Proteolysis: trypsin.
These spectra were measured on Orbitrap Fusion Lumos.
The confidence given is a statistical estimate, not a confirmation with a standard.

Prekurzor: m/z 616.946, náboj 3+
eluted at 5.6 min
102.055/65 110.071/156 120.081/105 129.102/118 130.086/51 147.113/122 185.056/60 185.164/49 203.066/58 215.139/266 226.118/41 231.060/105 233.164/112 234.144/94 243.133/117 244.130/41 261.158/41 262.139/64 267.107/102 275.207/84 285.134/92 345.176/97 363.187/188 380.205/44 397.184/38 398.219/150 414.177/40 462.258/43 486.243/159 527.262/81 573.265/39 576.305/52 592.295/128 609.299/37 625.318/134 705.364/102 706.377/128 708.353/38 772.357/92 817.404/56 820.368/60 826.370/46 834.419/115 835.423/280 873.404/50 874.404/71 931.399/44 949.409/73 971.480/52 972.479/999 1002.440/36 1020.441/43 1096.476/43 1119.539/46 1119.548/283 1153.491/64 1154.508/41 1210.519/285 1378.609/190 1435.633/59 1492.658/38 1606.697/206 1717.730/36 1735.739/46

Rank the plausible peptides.
#1 LEGGGGPAGGFEDEGEDKK - 99%

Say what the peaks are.
102.055	immonium E
120.081	immonium F
129.102	y1-H2O
130.086	y1-NH3
147.113	y1
215.139	a2
226.118	internal GPA
243.133	b2
275.207	y2
820.368	y7
931.399	y8-H2O
949.409	y8
1096.476	y9
1153.491	y10
1210.519	y11
1378.609	y13
1435.633	y14
1492.658	y15
1606.697	y17
1717.730	y18-H2O
1735.739	y18

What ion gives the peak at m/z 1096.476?
You are looking at y9 at m/z 1096.476, which corresponds to the last 9 residues (FEDEGEDKK), charge 1+.

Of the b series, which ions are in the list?
b2.